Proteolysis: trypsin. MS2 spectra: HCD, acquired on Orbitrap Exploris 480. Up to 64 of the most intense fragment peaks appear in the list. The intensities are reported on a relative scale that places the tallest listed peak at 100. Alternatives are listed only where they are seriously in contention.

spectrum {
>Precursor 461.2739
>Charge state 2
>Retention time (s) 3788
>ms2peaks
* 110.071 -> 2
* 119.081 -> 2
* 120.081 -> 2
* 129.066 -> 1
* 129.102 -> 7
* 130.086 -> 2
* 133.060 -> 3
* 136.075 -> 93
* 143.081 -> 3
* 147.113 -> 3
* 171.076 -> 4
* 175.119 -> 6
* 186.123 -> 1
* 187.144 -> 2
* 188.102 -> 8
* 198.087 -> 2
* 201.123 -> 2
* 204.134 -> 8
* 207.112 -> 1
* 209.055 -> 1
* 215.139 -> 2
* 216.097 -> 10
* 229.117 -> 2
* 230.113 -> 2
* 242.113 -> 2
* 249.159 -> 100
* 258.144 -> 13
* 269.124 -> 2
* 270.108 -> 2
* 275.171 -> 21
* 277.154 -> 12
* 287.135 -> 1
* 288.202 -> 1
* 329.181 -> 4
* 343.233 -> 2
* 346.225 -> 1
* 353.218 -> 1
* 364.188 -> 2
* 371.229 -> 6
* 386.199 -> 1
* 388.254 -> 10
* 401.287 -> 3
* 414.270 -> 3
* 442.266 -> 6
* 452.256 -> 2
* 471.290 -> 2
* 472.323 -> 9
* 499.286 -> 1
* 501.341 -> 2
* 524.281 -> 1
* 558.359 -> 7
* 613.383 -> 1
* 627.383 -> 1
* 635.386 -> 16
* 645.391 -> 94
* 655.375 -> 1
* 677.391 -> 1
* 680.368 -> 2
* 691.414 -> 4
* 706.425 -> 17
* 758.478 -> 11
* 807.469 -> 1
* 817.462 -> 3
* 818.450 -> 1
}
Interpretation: YISGIIAGK, 0.99
PTMs: none
Intensity explained: 73%
Bond coverage: 8 of 8
Precursor neutral mass: 920.533 Da
Order not shown by the fragments: none
Fragment annotation: {"129.066": "internal-AG", "129.102": "y1-H2O", "130.086": "y1-NH3", "136.075": "immonium Y", "147.113": "y1", "186.123": "y2-H2O", "201.123": "internal-IS", "204.134": "y2", "249.159": "a2", "258.144": "y3-NH3", "275.171": "y3", "277.154": "b2", "364.188": "b3", "371.229": "y4-NH3", "388.254": "y4", "501.341": "y5", "558.359": "y6", "627.383": "y7-H2O", "645.391": "y7", "758.478": "y8"}